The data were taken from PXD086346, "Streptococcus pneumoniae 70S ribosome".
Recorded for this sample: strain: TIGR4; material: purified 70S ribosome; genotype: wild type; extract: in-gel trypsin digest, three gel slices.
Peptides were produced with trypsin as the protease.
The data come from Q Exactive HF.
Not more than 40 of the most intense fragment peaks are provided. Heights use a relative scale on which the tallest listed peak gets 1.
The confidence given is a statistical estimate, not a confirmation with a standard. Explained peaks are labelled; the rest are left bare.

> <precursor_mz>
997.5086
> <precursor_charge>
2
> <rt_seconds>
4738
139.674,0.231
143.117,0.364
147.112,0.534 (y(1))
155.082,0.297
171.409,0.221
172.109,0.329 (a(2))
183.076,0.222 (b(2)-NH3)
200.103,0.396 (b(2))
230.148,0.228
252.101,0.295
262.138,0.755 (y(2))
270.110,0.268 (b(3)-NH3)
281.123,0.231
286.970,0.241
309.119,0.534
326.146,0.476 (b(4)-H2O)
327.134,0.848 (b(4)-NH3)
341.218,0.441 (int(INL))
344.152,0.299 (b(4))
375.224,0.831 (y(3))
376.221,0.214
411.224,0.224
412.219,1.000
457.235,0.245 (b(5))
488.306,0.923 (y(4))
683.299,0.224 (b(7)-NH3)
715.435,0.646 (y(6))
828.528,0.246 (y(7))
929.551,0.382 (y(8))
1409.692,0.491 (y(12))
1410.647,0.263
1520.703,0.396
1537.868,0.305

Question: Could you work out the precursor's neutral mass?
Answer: M = (m/z − 1.00728) × 2 = 1993.003 Da.

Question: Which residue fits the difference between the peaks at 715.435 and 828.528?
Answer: Gap 113.093: leucine or isoleucine (L/I), residue mass 113.084.

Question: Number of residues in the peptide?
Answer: 18 residues.

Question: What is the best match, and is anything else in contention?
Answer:
#1 QASGIQDSDYTINLLLDK - very strong

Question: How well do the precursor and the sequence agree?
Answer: Theoretical m/z = 997.5075, thus error = +1.1 ppm.

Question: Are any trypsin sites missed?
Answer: Zero.

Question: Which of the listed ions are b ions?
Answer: b2, b4 and b5.